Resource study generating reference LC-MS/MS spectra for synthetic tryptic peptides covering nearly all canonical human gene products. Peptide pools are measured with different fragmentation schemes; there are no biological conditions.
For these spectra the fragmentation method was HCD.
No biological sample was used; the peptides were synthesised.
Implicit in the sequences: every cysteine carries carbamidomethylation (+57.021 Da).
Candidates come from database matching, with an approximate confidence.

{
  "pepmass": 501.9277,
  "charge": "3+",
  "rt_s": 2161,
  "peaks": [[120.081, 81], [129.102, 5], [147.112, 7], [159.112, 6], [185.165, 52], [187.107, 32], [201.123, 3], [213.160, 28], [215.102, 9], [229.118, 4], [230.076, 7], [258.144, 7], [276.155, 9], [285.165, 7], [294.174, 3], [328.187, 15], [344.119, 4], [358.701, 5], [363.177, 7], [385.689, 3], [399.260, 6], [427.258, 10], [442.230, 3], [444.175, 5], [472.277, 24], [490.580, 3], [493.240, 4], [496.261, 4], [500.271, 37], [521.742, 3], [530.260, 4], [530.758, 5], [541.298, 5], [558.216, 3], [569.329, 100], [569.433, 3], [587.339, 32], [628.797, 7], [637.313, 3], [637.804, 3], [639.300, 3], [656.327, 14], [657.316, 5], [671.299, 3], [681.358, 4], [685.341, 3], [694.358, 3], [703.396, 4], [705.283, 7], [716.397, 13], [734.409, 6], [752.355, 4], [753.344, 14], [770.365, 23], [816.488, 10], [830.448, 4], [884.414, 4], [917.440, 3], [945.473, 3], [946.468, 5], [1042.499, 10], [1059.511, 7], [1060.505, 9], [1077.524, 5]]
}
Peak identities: 120.081 [F immonium]; 129.102 [y1-H2O]; 147.112 [y1]; 185.165 [a2]; 187.107 [int DV-CO]; 201.123 [int LD-CO]; 213.160 [b2]; 215.102 [int DV]; 229.118 [int LD]; 230.076 [int ND]; 258.144 [y2-H2O]; 276.155 [y2]; 285.165 [y5-H2O++]; 294.174 [y5++]; 328.187 [b3]; 344.119 [int NDN]; 358.701 [y6-H2O++]; 399.260 [a4]; 427.258 [b4]; 442.230 [int LDVN]; 444.175 [int DVND]; 472.277 [y4-H2O]; 530.260 [y9-H2O++]; 530.758 [y9-NH3++]; 541.298 [b5]; 569.329 [y5-H2O]; 587.339 [y5]; 637.313 [y11-H2O++]; 637.804 [y11-NH3++]; 639.300 [b6-NH3]; 656.327 [b6]; 716.397 [y6-H2O]; 734.409 [y6]; 752.355 [b7-H2O]; 753.344 [b7-NH3]; 770.365 [b7]; 830.448 [y7-H2O]; 917.440 [b8]; 945.473 [y8-H2O]; 1059.511 [y9-H2O]; 1060.505 [y9-NH3]; 1077.524 [y9]
Potential peptides:
- VLDVNDNFPTLEK (prob. 0.99)
Mods: none
Calculated mass: 1502.7617 Da
Mass error: -0.3 ppm
Intensity explained: 81%
Order not shown by the fragments: V1-L2, P9-L11